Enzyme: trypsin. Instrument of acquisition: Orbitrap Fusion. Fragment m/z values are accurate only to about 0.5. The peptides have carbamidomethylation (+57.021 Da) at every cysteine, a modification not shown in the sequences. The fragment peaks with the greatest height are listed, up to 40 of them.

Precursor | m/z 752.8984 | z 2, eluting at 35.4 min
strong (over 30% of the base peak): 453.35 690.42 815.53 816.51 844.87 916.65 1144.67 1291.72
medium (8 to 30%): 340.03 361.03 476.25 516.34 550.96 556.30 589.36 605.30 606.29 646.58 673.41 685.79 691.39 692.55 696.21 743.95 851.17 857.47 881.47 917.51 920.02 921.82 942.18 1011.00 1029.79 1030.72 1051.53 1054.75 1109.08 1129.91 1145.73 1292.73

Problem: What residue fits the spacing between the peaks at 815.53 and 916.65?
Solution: Here the gap is 101.12, a match for threonine (T) with its residue mass of 101.05.

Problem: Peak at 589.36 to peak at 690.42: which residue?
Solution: The spacing comes out at 101.06. That corresponds to threonine (T), residue mass 101.05.

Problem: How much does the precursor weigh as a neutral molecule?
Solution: The calculation (m/z − 1.00728) × 2 returns 1503.782 Da.

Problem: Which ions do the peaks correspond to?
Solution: 605.30 [y(5)], 815.53 [y(7)], 916.65 [y(8)], 1029.79 [y(9)], 1144.67 [y(10)], 1291.72 [y(11)], 646.58 [y(11)²⁺], 696.21 [y(12)²⁺], 476.25 [b(4)], 589.36 [b(5)], 690.42 [b(6)], 673.41 [b(6)-NH3], 743.95 [p-H2O²⁺], 691.39 [b(6) iso1], 816.51 [y(7) iso1], 917.51 [y(8) iso1], 1145.73 [y(10) iso1], 1292.73 [y(11) iso1]

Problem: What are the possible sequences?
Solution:
1. NVFDLTPITEDLK (0.99)